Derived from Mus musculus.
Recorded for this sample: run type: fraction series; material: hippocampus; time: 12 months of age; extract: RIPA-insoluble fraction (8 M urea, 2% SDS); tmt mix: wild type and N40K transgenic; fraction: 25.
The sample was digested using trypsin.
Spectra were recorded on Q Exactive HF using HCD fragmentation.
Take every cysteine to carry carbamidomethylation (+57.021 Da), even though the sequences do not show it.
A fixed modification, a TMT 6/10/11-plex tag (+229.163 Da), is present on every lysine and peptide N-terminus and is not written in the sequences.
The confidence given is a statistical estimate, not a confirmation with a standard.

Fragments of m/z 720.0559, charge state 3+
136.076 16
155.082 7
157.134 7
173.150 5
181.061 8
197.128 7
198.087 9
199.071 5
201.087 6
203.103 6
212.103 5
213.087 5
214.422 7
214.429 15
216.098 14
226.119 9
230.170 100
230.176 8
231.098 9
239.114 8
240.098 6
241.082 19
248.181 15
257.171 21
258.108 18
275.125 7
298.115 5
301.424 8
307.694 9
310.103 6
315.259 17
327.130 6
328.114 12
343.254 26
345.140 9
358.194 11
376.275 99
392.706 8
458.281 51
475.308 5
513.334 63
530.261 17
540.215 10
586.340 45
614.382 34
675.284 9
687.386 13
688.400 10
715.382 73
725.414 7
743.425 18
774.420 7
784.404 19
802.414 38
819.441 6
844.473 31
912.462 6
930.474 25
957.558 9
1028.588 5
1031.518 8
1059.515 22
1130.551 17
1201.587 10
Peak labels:
198.087 → internal SQ-H2O
201.087 → internal EA
203.103 → internal TE-CO
213.087 → internal TE-H2O
216.098 → internal SQ
230.170 → cleaved tag
231.098 → internal TE
239.114 → internal TH
240.098 → internal QE-H2O
257.171 → y2 2+
258.108 → internal QE
307.694 → y3 2+
315.259 → a1
327.130 → internal QES-H2O
343.254 → b1
345.140 → internal QES
376.275 → y1
458.281 → b2
513.334 → y2
586.340 → b3
614.382 → y3
687.386 → a4
715.382 → b4
725.414 → y4-H2O
743.425 → y4
774.420 → a5
784.404 → b5-H2O
802.414 → b5
844.473 → y5
912.462 → b6-H2O
930.474 → b6
957.558 → y6
1028.588 → y7
1031.518 → a7
1059.515 → b7
1130.551 → b8
1201.587 → b9
Candidate: IDQESQEAALTETHK
Reliability: very strong, 99%
Alternative assignments: none close
Calculated mass: 2157.1319 Da
Precursor error: +6.5 ppm
Cleavages seen: 14 of 14
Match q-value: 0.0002
From protein: Formin-2 (Fmn2, Q9JL04)
Protein's organism: Mus musculus
Neutral mass: 2157.146 Da
Residues whose order the peaks leave open: none